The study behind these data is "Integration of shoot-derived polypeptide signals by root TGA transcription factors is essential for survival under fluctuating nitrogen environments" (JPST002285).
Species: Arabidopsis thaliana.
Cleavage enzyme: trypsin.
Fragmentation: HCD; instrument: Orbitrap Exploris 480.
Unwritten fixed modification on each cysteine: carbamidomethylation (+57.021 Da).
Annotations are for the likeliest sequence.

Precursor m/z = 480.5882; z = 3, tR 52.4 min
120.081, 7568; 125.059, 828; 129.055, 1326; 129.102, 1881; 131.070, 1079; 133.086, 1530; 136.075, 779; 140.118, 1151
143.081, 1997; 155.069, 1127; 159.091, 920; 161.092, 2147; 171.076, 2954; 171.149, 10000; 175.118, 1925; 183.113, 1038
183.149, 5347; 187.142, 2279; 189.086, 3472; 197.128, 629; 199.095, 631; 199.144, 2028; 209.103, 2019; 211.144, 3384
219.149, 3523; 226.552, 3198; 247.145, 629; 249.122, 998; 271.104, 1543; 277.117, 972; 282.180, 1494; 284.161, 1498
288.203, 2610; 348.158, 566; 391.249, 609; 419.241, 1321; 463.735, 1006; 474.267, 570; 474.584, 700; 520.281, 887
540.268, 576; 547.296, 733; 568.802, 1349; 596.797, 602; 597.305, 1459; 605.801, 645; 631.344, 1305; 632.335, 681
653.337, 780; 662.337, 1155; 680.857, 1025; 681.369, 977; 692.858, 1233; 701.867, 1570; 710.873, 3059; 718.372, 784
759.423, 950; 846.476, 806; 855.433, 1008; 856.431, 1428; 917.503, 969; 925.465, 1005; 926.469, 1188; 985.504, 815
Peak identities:
mz,ion
175.118,y1 +R
288.203,y2 +L
631.344,y5 +VED
759.423,y6 +K
846.476,y7 +S
917.503,y8 +A
597.305,y10^2+ +FE
247.145,b2 +FV
219.149,a2
474.584,p-18^3+
348.158,internal-FEA
120.081,F immonium
Proposed peptide: FVFEASKVEDLR (confidence 0.99)
PTMs: none
Calculated monoisotopic mass: 1438.7456 Da
Precursor error: -2.0 ppm
Matched intensity: 22%
Cleavages seen: 7 of 11
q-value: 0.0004
Observed mass: 1438.743 Da